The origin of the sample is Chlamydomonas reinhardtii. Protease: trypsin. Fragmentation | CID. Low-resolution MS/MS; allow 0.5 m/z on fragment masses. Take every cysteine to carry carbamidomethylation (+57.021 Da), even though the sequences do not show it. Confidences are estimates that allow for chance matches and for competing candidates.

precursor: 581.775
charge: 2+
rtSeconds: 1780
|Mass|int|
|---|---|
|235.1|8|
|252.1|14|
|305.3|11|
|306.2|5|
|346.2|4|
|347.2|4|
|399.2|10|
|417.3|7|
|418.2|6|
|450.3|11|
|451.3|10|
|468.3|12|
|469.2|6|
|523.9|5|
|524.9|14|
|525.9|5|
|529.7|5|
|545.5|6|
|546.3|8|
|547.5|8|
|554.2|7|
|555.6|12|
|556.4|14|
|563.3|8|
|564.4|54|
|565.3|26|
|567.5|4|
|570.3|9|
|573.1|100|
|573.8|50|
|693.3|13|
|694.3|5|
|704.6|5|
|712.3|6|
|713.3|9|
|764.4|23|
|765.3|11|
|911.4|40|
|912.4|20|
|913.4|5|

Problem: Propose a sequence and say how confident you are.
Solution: {"NHFANEFQR": "secure, 99%"}

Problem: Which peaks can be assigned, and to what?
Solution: 450.3 -> y3 | 693.3 -> y5 | 347.2 -> y5²⁺ | 764.4 -> y6 | 911.4 -> y7 | 524.9 -> y8²⁺ | 252.1 -> b2 | 399.2 -> b3 | 713.3 -> b6 | 235.1 -> b2-NH3 | 573.1 -> precursor-H2O²⁺ | 694.3 -> y5 13C | 765.3 -> y6 13C | 912.4 -> y7 13C

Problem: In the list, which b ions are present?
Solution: b2, b3 and b6.

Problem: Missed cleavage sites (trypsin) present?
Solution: None.

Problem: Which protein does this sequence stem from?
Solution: Heat shock 70 kDa protein (HSP70, P25840), residues 245 to 253; it is shared, with other genes numbering 1.

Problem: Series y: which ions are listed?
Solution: y3, y5, y6, y7 and y8.